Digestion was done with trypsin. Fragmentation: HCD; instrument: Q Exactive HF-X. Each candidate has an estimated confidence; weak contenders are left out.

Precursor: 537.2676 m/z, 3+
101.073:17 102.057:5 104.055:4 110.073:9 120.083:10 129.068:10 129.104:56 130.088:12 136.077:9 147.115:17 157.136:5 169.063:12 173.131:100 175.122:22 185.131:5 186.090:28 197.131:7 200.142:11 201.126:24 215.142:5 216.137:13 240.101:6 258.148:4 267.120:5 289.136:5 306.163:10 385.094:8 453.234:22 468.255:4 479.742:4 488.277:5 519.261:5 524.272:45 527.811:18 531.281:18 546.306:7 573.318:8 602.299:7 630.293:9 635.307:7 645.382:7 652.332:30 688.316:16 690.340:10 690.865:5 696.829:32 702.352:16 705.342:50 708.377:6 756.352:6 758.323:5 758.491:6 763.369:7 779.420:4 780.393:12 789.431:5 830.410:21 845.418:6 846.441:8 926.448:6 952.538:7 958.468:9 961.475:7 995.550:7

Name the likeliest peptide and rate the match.
SLSREEQQQAFMR (prob. 0.90)

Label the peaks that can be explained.
mz,ion
101.073,imm(Q)
102.057,imm(E)
104.055,imm(M)
120.083,imm(F)
173.131,a2
175.122,y1
201.126,b2
289.136,y2-NH3
306.163,y2
453.234,y3
479.742,b8++
524.272,y4
635.307,y5-NH3
652.332,y5
696.829,y11-NH3++
702.352,b6
705.342,y11++
763.369,y6-NH3
780.393,y6
830.410,b7
958.468,b8

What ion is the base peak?
The peak at m/z 173.131 is the ion a2, which here means the first 2 residues (SL), charge 1+, minus CO.